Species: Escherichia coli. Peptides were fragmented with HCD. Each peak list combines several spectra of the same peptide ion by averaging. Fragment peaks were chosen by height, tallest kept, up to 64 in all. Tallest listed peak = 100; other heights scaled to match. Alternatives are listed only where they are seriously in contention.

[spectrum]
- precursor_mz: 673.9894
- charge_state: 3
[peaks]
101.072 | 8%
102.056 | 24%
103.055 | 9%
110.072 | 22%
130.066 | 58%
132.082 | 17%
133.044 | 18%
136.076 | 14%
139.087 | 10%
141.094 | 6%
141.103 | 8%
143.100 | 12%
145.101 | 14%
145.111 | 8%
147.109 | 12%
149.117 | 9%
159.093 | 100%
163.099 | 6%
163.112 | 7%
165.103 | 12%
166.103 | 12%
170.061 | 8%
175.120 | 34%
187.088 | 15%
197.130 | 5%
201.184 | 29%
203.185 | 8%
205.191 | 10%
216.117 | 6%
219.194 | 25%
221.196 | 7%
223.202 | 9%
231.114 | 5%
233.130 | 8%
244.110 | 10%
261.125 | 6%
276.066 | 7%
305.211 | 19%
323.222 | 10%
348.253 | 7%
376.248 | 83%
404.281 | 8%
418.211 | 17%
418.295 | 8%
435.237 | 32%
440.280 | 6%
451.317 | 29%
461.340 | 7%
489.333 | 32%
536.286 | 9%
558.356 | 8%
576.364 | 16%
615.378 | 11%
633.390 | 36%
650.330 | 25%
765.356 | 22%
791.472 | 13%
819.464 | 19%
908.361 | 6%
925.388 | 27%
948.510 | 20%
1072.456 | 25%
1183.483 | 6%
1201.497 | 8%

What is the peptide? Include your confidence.
(itraq8)-AISGWEFC(cam)DNTPYR, 0.99

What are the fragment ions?
- imm. E, 102.06
- imm. C(cam), 133.04
- imm. Y, 136.08
- imm. W, 159.09
- y1, 175.12
- GW-CO internal, 216.12
- PY-CO internal, 233.13
- GW internal, 244.11
- PY internal, 261.13
- C(cam)D internal, 276.07
- tag ion, 305.21
- a1, 348.25
- b1, 376.25
- y3-NH3, 418.21
- y3, 435.24
- a2, 461.34
- b2, 489.33
- y4, 536.29
- b3-H2O, 558.36
- b3, 576.36
- b4-H2O, 615.38
- b4, 633.39
- y5, 650.33
- y6, 765.36
- a5, 791.47
- b5, 819.46
- y7-NH3, 908.36
- y7, 925.39
- b6, 948.51
- y8, 1072.46
- y9-H2O, 1183.48
- y9, 1201.50